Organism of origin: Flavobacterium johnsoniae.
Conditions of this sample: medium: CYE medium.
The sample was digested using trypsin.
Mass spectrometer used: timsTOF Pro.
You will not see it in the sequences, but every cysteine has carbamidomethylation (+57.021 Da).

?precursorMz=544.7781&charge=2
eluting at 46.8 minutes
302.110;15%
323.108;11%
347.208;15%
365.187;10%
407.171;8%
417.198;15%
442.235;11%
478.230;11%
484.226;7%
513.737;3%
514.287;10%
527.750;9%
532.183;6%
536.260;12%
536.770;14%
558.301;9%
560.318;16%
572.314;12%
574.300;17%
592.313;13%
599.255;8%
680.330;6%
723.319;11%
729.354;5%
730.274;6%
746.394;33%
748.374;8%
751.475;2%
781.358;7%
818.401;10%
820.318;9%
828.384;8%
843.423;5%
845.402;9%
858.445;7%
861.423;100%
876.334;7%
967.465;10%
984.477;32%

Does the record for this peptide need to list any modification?
None.

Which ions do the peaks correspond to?
- 347.208: y3
- 560.318: y5
- 746.394: y6
- 861.423: y7
- 729.354: y6-17
- 365.187: y6-17^2
- 843.423: y7-18
- 536.260: p-17^2

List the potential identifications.
  NIDWNVTAR, 0.99

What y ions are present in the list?
y3, y5, y6 and y7.

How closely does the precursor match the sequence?
We calculate m/z 544.7778, so the error is +0.5 ppm.

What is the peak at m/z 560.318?
At m/z 560.318 the ion is y5, which denotes the last 5 residues (NVTAR), charge 1+.

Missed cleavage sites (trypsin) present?
None were missed.